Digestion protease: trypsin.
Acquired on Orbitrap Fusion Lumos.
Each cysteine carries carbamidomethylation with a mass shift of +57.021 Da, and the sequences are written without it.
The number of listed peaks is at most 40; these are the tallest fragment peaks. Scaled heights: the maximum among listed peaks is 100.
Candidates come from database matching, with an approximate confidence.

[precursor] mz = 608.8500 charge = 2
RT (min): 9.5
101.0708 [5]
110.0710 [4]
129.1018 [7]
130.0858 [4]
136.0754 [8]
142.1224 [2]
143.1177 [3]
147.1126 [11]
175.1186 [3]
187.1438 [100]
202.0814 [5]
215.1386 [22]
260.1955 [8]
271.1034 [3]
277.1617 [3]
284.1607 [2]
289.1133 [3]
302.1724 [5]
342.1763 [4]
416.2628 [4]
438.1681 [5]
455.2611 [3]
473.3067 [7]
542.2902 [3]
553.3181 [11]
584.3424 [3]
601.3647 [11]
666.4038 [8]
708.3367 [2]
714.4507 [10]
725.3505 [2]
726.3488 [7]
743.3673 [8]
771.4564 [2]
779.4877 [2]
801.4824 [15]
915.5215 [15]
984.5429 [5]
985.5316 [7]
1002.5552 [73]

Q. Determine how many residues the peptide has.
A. 11 residues in total.

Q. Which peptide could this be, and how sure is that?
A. TLSNSLQNVIK
ID confidence: 0.99

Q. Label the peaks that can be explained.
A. immonium Q = 101.0708, y1-H2O = 129.1018, y1-NH3 = 130.0858, y1 = 147.1126, a2 = 187.1438, internal-SN = 202.0814, b2 = 215.1386, y2 = 260.1955, internal-SNS-H2O = 271.1034, b3-H2O = 284.1607, internal-SNS = 289.1133, b3 = 302.1724, internal-QNV = 342.1763, internal-LQNV = 455.2611, y4 = 473.3067, y5-NH3 = 584.3424, y5 = 601.3647, y6 = 714.4507, y7 = 801.4824, y8 = 915.5215, y9-H2O = 984.5429, y9-NH3 = 985.5316, y9 = 1002.5552

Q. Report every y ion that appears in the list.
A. y1, y2, y4, y5, y6, y7, y8 and y9.

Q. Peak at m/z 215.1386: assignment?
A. Ion: b2. m/z: 215.1386. Corresponds to the first 2 residues (TL), charge 1+.

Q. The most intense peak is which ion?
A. Ion: a2. m/z: 187.1438. Corresponds to the first 2 residues (TL), charge 1+, minus CO.

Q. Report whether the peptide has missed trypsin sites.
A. No site was missed.